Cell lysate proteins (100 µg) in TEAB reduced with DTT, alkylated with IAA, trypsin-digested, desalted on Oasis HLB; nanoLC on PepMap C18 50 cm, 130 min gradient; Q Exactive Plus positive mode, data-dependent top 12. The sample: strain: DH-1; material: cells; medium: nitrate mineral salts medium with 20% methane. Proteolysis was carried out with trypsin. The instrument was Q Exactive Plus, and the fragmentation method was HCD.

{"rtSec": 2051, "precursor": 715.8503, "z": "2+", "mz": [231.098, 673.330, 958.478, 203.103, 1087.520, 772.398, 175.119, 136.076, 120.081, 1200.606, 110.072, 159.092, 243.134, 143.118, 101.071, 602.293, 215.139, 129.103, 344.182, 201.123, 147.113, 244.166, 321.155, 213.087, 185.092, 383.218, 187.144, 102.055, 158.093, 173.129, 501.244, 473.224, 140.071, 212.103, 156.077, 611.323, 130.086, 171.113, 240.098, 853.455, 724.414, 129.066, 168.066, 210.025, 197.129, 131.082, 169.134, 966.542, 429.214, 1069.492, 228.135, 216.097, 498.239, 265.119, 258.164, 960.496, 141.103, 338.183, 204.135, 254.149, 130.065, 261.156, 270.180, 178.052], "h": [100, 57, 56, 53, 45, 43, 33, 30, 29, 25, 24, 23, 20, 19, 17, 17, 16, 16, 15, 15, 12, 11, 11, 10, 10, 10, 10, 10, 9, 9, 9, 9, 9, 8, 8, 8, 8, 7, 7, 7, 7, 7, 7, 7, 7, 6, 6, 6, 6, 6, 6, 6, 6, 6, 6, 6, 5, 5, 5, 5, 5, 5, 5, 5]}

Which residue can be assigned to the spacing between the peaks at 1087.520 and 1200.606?
Observed 113.086, residue mass 113.084, matched to leucine or isoleucine (L/I).

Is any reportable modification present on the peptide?
Modifications to report: none.

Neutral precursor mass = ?
Take the m/z, subtract 1.00728, multiply what remains by 2, and you get 1429.686 Da.

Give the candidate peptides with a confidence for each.
1. TEIEWVATYYR - very strong, 99%

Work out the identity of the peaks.
* 102.055 = imm. E
* 136.076 = imm. Y
* 143.118 = internal-VA-CO
* 158.093 = y1-NH3
* 159.092 = imm. W
* 171.113 = internal-VA
* 175.119 = y1
* 203.103 = a2
* 213.087 = b2-H2O
* 215.139 = internal-EI-CO
* 231.098 = b2
* 243.134 = internal-EI
* 265.119 = internal-TY
* 321.155 = y2-NH3
* 338.183 = y2
* 344.182 = b3
* 429.214 = internal-IEW
* 473.224 = b4
* 501.244 = y3
* 602.293 = y4
* 673.330 = y5
* 772.398 = y6
* 958.478 = y7
* 1087.520 = y8
* 1200.606 = y9